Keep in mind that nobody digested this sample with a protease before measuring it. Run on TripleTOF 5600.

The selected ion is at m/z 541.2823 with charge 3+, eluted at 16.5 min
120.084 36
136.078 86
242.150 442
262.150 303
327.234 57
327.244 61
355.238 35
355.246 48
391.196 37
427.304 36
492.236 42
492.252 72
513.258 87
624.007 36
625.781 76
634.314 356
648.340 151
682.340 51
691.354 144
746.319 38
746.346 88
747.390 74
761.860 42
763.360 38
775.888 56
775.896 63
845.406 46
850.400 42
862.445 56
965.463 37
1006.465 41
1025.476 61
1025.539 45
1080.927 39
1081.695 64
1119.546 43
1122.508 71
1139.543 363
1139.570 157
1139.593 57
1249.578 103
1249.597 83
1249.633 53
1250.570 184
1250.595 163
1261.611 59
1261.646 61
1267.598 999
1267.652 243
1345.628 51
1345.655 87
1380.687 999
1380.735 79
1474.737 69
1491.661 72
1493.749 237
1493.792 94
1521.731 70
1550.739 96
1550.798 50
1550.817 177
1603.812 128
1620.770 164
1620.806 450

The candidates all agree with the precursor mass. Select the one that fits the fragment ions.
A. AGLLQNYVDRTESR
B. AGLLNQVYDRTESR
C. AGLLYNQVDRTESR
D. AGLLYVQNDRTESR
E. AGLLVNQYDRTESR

Answer: A

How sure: 99%
Marked peaks: 136.078 [imm. Y] | 242.150 [b3] | 262.150 [y2] | 355.238 [b4] | 391.196 [y3] | 492.236 [y4] | 513.258 [y8^2] | 625.781 [y10-NH3^2] | 634.314 [y10^2] | 648.340 [y5] | 682.340 [y11-NH3^2] | 746.346 [y6-NH3] | 747.390 [y12^2] | 763.360 [y6] | 775.896 [y13^2] | 845.406 [y7-NH3] | 862.445 [y7] | 1122.508 [y9-NH3] | 1139.543 [y9] | 1249.597 [y10-H2O] | 1250.570 [y10-NH3] | 1267.598 [y10] | 1380.687 [y11] | 1493.792 [y12] | 1550.798 [y13]